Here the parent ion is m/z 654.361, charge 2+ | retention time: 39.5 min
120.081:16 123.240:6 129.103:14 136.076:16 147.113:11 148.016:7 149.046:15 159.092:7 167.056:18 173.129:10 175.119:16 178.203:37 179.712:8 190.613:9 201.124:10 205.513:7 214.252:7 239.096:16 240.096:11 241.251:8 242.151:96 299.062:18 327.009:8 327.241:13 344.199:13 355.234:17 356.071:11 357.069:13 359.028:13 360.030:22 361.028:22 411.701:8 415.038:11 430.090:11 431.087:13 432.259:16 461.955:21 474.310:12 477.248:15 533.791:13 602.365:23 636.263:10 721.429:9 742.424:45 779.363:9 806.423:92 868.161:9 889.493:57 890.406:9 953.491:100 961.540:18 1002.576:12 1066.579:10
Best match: AGLLFGM[Oxidation]GLSGIR
How sure: 0.99
Mods: oxidation on M7
Molecular formula: C58H98N16O16S
Monoisotopic mass: 1306.7067 Da
Bond coverage: 6 of 12
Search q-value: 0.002
Precursor neutral mass: 1306.707 Da
Order not fixed by the main ion series: A1-L3, G6-M7, G8-L9, S10-I12
Fragment assignments:
120.081 → imm. F
173.129 → LS-CO internal
175.119 → y1
201.124 → LS internal
242.151 → b3
327.241 → a4
355.234 → b4
432.259 → y4
477.248 → y9++
533.791 → y10++
602.365 → y6
742.424 → y8-CH4SO
806.423 → y8
889.493 → y9-CH4SO
953.491 → y9
1002.576 → y10-CH4SO
1066.579 → y10

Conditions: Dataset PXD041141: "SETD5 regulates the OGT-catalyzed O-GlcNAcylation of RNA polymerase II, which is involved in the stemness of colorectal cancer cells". Material from Homo sapiens was analysed. The sample: material: cells; genotype: overexpression of Flag-tagged SETD5 and OGT; treatment: Thiamet-G (OGA inhibitor); extract: anti-FLAG immunoprecipitation, SETD5 gel band in-gel tryptic digest. The protein sample was treated with trypsin for digestion. Acquired on Orbitrap Fusion Lumos with HCD.